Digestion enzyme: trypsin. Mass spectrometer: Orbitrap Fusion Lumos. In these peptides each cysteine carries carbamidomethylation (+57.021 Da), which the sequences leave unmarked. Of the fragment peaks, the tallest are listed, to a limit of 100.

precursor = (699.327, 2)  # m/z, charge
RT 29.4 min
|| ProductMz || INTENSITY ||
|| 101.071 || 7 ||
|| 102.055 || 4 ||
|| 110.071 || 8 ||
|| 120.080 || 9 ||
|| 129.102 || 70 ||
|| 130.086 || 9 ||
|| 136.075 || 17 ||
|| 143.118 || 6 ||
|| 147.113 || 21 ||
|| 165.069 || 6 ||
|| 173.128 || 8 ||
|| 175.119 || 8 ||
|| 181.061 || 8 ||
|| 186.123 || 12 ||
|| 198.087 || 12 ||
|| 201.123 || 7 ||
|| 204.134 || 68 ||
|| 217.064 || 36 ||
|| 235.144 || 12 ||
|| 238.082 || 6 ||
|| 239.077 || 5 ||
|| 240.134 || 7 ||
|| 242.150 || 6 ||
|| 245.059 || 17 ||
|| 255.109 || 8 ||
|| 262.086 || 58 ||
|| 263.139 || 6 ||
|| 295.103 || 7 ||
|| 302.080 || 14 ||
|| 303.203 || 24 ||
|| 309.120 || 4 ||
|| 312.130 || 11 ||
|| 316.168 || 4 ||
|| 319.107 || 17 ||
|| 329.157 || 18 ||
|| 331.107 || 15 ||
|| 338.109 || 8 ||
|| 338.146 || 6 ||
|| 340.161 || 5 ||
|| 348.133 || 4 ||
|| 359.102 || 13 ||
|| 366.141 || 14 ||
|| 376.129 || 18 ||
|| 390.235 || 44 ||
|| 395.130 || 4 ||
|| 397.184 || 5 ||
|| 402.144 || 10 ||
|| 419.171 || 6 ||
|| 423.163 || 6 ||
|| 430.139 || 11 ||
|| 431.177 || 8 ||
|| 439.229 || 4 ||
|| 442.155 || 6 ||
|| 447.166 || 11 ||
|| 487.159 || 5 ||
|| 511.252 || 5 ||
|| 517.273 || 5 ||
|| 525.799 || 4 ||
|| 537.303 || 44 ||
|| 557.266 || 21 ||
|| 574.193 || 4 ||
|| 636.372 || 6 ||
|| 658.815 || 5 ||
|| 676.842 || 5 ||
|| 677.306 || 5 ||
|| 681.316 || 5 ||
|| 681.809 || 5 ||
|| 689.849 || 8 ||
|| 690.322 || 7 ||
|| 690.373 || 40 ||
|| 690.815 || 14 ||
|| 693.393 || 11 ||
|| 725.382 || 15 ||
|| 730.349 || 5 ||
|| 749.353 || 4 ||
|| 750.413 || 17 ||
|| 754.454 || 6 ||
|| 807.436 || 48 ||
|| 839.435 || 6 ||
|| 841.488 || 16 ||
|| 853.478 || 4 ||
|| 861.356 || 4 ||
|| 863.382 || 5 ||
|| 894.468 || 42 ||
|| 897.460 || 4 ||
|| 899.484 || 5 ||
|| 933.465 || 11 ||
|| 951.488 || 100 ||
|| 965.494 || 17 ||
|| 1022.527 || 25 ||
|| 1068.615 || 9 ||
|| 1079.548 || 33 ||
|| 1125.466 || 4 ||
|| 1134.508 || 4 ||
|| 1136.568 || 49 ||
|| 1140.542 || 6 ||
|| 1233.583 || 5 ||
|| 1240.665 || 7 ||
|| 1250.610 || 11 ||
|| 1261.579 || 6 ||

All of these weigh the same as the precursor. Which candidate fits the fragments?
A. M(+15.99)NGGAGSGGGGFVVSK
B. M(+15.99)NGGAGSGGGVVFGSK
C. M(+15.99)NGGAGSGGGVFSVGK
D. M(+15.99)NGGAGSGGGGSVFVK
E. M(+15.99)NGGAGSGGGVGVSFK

Candidate C, M(+15.99)NGGAGSGGGVFSVGK. In terms of matched b and y ions, the counts are 15 for A, 17 for B, 20 for C, 15 for D and 17 for E.

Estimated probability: 99%
Peak labels:
951.488	y11
129.102	y1-18
204.134	y2
262.086	b2
1136.568	y14
807.436	y9
537.303	y5
390.235	y4
894.468	y10
1079.548	y13
1022.527	y12
303.203	y3
147.113	y1
376.129	b4
750.413	y8
319.107	b3
245.059	b2-17
690.815	p-17^2+
302.080	b3-17
359.102	b4-17
198.087	b2-64
186.123	y2-18
447.166	b5
1250.610	y15
312.130	b4-64
430.139	b5-17
693.393	y7
120.080	immonium F
130.086	y1-17
255.109	b3-64
690.322	p-18^2+
636.372	y6
419.171	a5
1233.583	y15-17
487.159	b6-17
439.229	y10-17^2+
348.133	a4
574.193	b7-17
861.356	b11
Probable second peptide in the scan: RGDINSPVLVGGGR, 2+, precursor 698.89. Ions: y1 175.119, b3 329.157, y8 754.454, b8 839.435, y9 841.488, y11 1068.615, y13 1240.665